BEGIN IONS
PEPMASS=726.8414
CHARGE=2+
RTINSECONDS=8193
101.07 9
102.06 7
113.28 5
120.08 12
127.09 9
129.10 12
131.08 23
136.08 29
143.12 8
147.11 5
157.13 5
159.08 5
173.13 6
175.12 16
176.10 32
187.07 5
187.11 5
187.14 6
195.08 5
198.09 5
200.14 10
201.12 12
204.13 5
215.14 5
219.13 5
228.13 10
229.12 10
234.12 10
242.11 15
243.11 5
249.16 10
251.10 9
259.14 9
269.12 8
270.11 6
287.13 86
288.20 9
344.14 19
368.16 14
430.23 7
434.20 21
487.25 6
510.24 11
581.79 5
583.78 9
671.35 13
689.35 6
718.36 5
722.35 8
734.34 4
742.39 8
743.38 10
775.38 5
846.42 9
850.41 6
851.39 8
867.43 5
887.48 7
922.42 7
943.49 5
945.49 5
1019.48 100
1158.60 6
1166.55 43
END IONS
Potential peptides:
1. [Carbamidomethyl]-TQFPAEAAEFER	70%
2. another sequence or form	30%
Neutral mass: 1451.668 Da
Peaks accounted for: Q immonium at 101.07 | E immonium at 102.06 | F immonium at 120.08 | a1 at 131.08 | b1 at 159.08 | y1 at 175.12 | a2 at 259.14 | b2-18 at 269.12 | b2-17 at 270.11 | b2 at 287.13 | b3 at 434.20 | y9^2 at 510.24 | y10^2 at 583.78 | y6 at 722.35 | y7 at 851.39 | y8 at 922.42 | y9 at 1019.48 | y10 at 1166.55

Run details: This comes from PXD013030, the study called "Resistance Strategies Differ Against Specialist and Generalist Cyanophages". Digestion of the proteins employed trypsin. MS/MS on Q Exactive, fragmentation by HCD.